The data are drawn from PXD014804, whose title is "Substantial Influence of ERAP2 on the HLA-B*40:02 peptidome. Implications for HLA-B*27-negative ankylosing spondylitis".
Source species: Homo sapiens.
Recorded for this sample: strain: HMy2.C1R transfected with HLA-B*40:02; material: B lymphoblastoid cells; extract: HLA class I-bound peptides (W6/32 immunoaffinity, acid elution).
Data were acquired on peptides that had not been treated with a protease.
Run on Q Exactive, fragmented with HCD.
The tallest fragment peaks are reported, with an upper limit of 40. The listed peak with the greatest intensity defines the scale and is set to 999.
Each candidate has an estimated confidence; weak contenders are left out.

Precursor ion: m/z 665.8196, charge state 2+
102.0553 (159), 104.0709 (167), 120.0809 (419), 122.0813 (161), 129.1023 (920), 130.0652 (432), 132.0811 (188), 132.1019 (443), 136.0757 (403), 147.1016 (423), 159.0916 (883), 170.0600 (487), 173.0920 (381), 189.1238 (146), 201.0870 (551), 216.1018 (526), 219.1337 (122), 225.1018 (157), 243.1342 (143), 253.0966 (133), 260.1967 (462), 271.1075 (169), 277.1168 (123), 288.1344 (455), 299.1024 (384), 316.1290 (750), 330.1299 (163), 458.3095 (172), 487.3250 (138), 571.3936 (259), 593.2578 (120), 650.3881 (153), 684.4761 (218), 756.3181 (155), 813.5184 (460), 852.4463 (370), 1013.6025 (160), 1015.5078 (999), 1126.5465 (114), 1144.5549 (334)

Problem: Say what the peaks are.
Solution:
132.1019 → y1 +L
260.1967 → y2 +K
487.3250 → y4 +NI
650.3881 → y5 +Y
852.4463 → y7 +SD
1015.5078 → y8 +Y
1144.5549 → y9 +E
316.1290 → b2 +WE
1126.5465 → y9-H2O
288.1344 → a2
102.0553 → imm(E)
136.0757 → imm(Y)
159.0916 → imm(W)

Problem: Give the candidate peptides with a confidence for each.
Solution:
1. WEYSDYNIKL - near certain

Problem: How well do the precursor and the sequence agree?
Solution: The expected m/z is 665.8193, making the error +0.4 ppm.

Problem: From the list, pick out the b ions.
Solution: b2.